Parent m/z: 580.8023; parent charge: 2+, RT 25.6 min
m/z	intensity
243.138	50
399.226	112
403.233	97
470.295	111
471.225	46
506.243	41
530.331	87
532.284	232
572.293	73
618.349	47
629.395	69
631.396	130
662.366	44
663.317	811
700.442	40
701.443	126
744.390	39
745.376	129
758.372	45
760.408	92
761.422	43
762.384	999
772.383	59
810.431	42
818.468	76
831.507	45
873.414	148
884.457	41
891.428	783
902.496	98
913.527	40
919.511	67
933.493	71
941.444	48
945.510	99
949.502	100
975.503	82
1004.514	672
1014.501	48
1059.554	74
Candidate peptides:
1. GVLEVMEGQAK, confident
Error: -0.6 ppm
Matched intensity: 63%
Backbone bonds with an ion: 6 of 10
Neutral mass: 1159.590 Da
Stretches of unproven order: G1-V2, M6-E7, G8-A10
Interpreted peaks:
762.384	y7
663.317	y6
891.428	y8
1004.514	y9
873.414	y8-H2O
399.226	b4
403.233	y4
572.293	prec-NH3++
1014.501	b10
758.372	b7

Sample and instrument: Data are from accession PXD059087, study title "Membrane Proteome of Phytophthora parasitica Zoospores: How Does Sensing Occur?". Taxonomy: Phytophthora nicotianae. The sample: material: zoospore flagella membrane fraction; time: zoospore stage; medium: V8 liquid medium, then 2% water agar for 7 days, zoospores released in water; extract: membrane-enriched (Mem-PER), SDS-PAGE gel band in-gel tryptic digest. Peptides were produced with trypsin as the protease. Instrument | timsTOF Pro.